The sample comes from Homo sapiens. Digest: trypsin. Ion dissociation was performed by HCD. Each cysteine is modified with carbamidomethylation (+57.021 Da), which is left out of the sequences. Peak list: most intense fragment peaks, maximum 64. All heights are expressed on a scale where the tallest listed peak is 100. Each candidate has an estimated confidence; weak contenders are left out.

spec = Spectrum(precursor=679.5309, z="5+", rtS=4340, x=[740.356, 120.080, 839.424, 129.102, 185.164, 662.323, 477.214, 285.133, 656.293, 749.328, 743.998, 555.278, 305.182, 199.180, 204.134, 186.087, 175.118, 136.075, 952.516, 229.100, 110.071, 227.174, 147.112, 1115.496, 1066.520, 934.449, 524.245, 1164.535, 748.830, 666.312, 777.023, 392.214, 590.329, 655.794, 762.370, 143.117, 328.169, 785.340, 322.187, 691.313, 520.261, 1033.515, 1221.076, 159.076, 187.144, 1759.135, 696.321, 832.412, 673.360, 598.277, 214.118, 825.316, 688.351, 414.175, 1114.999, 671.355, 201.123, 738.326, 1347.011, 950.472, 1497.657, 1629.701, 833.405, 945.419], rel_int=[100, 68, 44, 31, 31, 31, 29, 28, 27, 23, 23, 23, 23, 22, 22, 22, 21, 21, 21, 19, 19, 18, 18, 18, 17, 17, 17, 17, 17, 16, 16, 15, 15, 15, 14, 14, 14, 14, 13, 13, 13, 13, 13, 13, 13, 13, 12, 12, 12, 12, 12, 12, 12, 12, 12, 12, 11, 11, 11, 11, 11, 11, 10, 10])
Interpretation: FHEFHSPALEDADFDNKPMVLLVGQYSTGK with an M+1 precursor (0.90)
Modified residues: none
Formula: C154H226N38O47S
Share of listed intensity explained: 67%
Bond coverage: 19 of 29
Assignments: {"147.112": "y1", "204.134": "y2", "305.182": "y3", "392.214": "y4", "555.278": "y5", "740.356": "y7", "839.424": "y8", "952.516": "y9", "671.355": "y18+++", "285.133": "b2", "414.175": "b3", "785.340": "b6", "477.214": "b8++", "1066.520": "b9", "598.277": "b10++", "655.794": "b11++", "691.313": "b12++", "748.830": "b13++", "1114.999": "b19++", "1164.535": "b20++", "1221.076": "b21++", "129.102": "y1-H2O", "666.312": "y6-NH3", "1033.515": "y19-NH3++", "159.076": "TG internal", "186.087": "GQ internal", "199.180": "LL-CO internal", "227.174": "LL internal", "229.100": "PM internal", "328.169": "PMV internal", "110.071": "immonium H", "120.080": "immonium F", "136.075": "immonium Y", "656.293": "b11++ M+1", "749.328": "b13++ M+1", "1115.496": "b19++ M+1"}